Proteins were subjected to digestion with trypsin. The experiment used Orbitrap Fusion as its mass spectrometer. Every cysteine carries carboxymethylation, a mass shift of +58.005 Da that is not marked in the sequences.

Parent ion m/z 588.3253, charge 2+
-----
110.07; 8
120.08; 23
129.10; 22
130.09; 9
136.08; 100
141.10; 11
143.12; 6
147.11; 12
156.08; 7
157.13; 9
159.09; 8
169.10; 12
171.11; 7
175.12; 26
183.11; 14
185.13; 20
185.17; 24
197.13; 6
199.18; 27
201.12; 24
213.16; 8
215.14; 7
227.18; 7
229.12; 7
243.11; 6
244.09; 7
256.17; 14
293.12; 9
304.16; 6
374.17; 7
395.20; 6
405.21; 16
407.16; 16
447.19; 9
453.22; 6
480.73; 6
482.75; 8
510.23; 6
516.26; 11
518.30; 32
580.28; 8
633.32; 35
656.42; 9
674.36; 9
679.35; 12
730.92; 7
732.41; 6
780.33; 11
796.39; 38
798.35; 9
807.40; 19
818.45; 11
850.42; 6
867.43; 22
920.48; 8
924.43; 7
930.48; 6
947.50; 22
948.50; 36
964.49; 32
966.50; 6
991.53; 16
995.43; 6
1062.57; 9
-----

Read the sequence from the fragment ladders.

The precursor's neutral mass is 1174.636 Da, given m/z 588.3253 and charge 2+.

From the C-terminus, the y series, with water plus one proton (19.018) as its origin:
y1 175.12: +156.10 = R
y2 304.16: +129.04 = E
y4 580.28: +276.12 = maybe E + F; order not shown
y5 679.35: +99.07 = V
y6 807.40: +128.05 = Q
y8 991.53: +184.13 = maybe A + L/I; order not shown
y9 1062.57: +71.04 = A
From: last y ion; to: whole peptide (MH+); difference: 113.07 = L/I

b ladder from the N-terminus, baseline proton = 1.007:
b2 185.13: +184.12 = maybe A + L/I; order not shown
b3 256.17: +71.04 = A

b 256.17 plus y 807.40 differs from the neutral mass plus two protons by 113.08 = L/I

These steps get as far as LAALQV<276.12>ER, leaving the gaps open. Read L as L or I.

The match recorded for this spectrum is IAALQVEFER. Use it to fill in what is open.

Gap 276.12 -> EF (276.111)
Its calculated mass is 1174.635 Da, and the precursor gives 1174.636.

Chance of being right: 99%
Peak assignments:
120.08 → imm. F
157.13 → a2
175.12 → y1
185.13 → b2
256.17 → b3
304.16 → y2
395.20 → y6-H2O²⁺
580.28 → y4
679.35 → y5
807.40 → y6
991.53 → y8
1062.57 → y9